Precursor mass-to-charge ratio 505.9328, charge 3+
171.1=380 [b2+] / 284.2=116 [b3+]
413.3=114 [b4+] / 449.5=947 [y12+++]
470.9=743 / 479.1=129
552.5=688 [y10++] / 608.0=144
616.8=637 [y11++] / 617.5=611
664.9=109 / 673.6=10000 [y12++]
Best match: AVLEGDHYVLNGTK
How sure: toss-up
Runners-up: none found
Neutral mass: 1514.777 Da

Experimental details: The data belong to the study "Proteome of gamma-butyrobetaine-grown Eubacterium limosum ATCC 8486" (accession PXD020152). Material from Eubacterium limosum was analysed. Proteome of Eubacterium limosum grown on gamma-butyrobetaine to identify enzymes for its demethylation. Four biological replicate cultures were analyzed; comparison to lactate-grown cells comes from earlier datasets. Digested with trypsin. Instrument | Orbitrap Fusion. Low-resolution MS/MS; allow 0.5 m/z on fragment masses.